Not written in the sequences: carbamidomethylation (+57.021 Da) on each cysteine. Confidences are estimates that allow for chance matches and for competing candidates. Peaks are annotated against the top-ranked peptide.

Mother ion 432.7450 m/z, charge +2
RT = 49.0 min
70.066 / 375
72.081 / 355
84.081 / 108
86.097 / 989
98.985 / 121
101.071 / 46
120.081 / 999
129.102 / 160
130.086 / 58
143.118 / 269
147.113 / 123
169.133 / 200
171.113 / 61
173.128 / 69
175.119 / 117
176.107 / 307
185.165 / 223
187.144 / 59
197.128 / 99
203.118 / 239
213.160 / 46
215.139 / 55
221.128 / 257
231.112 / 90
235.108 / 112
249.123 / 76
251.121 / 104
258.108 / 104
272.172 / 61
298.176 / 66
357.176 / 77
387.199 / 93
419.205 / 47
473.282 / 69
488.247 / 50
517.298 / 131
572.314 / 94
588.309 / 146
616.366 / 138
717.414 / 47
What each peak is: 72.081 imm(V), 84.081 imm(K-NH3), 86.097 imm(L/I), 120.081 imm(F), 129.102 y1-H2O, 130.086 y1-NH3, 147.113 y1, 221.128 a2, 231.112 b2-H2O, 249.123 b2, 258.108 internal GEA, 357.176 internal VGEA, 387.199 b4-H2O, 517.298 y5, 616.366 y6, 717.414 y7
Proposed peptide: FTVGEAIK (prob. 99%)
Molecular formula: C40H65N9O12 | Calculated mass: 863.4753 Da | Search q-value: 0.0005 | Source protein: AAA+ ATPase domain-containing protein (atad3, A0A8P4FW10) | Position in protein: 287-294 | Organism: Dicentrarchus labrax | Residues the ladder does not order: G4-I7

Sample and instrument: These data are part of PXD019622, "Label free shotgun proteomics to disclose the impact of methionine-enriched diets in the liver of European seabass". Sample species: Dicentrarchus labrax. Recorded for this sample: material: liver; time: 85 days of feeding. Digested with trypsin. The peptides were measured on Q Exactive.